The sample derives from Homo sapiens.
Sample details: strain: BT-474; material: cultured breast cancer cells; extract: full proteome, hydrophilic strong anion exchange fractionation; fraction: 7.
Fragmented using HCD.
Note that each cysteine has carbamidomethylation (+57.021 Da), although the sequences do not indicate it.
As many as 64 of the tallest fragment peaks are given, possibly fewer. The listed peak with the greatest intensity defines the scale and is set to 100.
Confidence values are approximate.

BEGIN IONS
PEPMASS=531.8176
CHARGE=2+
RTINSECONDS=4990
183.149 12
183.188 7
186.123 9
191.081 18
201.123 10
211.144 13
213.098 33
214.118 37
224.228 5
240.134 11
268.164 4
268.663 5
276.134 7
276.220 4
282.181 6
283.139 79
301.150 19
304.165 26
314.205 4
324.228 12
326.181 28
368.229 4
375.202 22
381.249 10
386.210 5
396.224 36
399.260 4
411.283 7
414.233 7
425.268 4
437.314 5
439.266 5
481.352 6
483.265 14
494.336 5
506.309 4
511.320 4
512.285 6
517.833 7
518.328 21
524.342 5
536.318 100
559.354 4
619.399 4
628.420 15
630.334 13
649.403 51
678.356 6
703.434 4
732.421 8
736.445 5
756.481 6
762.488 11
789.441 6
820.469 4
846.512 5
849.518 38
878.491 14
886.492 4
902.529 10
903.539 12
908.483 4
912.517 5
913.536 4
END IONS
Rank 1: (carb)-AVSILPLLGH (almost certain, 99%)
Modified residues: carbamylation on the N-terminus | Molecular formula: C49H83N13O13 | Share of listed intensity explained: 61% | Neutral mass: 1061.621 Da | Order taken from the database: A1-V2, G9-H10
Matched peaks:
183.149 LP-CO internal
186.123 a2
201.123 SI internal
211.144 LP internal
213.098 y2
214.118 b2
268.663 y5^2
283.139 b3-H2O
301.150 b3
314.205 SIL internal
324.228 ILP internal
326.181 y3
381.249 PLLG internal
396.224 b4-H2O
414.233 b4
437.314 ILPL internal
439.266 y4
536.318 y5
649.403 y6
762.488 y7
849.518 y8